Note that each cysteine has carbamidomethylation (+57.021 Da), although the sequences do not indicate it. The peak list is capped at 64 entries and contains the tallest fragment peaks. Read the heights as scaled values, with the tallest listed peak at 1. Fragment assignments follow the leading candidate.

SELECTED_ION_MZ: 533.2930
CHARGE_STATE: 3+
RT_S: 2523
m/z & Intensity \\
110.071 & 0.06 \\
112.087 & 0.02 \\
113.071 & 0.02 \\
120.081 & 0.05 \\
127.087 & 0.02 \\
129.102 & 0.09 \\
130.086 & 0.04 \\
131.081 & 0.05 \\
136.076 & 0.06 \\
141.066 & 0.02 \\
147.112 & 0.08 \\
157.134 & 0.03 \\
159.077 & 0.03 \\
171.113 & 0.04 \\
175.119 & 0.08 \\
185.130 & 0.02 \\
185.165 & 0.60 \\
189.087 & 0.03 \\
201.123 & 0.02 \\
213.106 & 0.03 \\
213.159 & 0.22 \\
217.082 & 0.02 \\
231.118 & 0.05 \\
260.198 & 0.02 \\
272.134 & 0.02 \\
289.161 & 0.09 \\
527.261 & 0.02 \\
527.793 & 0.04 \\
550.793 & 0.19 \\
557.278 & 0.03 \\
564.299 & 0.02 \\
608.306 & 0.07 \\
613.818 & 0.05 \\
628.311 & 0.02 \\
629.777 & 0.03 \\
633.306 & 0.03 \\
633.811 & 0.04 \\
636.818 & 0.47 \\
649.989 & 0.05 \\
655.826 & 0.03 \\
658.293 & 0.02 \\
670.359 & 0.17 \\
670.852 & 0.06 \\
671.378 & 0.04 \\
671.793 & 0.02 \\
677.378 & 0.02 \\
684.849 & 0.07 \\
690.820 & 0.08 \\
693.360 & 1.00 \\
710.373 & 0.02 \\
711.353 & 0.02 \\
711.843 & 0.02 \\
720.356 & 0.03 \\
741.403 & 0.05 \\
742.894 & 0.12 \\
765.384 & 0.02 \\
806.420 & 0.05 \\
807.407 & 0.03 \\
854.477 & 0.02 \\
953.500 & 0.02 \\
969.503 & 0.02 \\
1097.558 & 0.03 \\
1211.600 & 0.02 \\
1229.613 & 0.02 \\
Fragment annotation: y1 175.119 | y2 289.161 | y9++ 550.793 | y10++ 608.306 | y11++ 636.818 | y12++ 693.360 | y13++ 742.894 | b2 213.159 | y2-NH3 272.134 | y4-NH3 557.278 | y5-NH3 670.359 | y6-NH3 741.403 | y7-NH3 854.477 | y8-NH3 969.503 | y11-NH3++ 628.311 | y12-NH3++ 684.849 | a2 185.165 | internal LA-CO 157.134 | internal LG 171.113 | internal LA 185.130 | immonium R-NH3 112.087
Peptide: LVLGDNS[+27.9949]LAIRENR (probable)
Chemical formula: C67H116N22O23
Monoisotopic mass: 1596.8584 Da
Error: -0.7 ppm
Measured neutral mass: 1596.857 Da
Residues the ladder does not order: N6-E12

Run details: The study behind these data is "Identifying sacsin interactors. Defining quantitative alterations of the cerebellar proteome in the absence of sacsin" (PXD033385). The study covers Homo sapiens and Mus musculus. Sample details: strain: C57BL/6; material: cerebellum; genotype: Sacs knockout; extract: whole tissue lysate (8 M urea); method: Orbitrap Exploris 480. The protease here was trypsin. Fragmentation was done with HCD.